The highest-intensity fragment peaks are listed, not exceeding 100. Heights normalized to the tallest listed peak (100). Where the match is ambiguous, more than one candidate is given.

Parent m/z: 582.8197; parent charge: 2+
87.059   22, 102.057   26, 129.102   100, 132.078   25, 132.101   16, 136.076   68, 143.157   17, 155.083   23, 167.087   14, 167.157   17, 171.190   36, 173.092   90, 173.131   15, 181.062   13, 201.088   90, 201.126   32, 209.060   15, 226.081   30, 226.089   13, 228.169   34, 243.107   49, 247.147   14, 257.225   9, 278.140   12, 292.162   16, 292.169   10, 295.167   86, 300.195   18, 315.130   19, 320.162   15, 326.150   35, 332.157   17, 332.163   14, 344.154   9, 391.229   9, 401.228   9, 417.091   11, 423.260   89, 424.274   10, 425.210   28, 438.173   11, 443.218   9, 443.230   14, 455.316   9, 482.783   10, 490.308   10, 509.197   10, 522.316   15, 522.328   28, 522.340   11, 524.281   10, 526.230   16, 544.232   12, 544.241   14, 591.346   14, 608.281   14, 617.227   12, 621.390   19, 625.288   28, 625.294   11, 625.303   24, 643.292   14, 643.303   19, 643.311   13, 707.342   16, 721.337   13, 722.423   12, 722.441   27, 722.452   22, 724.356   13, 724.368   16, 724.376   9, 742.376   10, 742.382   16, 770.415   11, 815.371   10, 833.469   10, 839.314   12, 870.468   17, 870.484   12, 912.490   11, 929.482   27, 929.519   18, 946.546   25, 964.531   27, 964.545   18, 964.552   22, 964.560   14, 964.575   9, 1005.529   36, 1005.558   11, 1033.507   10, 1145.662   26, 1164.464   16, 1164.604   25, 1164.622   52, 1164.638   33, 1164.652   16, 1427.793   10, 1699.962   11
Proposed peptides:
- AENQTVVKYI [0.99]
Molecular formula: C52H85N13O17
Matched intensity: 35%
Bond coverage: 8 of 9
From protein: Nuclear pore complex protein Nup160 (NUP160, Q12769)
Location: 413-422
Observed mass: 1163.625 Da
Residues the ladder does not order: A1-E2
Explained peaks: 132.101 is y1 | 136.076 is Y immonium | 173.092 is a2 | 201.088 is b2 | 295.167 is y2 | 315.130 is b3 | 344.154 is internal-NQT | 423.260 is y3 | 482.783 is y8++ | 522.328 is y4 | 526.230 is b5-H2O | 544.232 is b5 | 621.390 is y5 | 625.294 is b6-H2O | 643.303 is b6 | 722.441 is y6 | 724.368 is b7-H2O | 742.376 is b7 | 833.469 is y7-NH3 | 870.468 is b8 | 946.546 is y8-H2O | 964.545 is y8 | 1164.622 is p

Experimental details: Sample origin: Homo sapiens. Sample conditions: strain: LCL 721.220; material: B-lymphoblast cell line; genotype: HLA-B*44:02 with tapasin; extract: MHC class I immunoaffinity purified peptides, acid eluted; fraction: 5. No protease was used to prepare these peptides. Source instrument: TripleTOF 5600.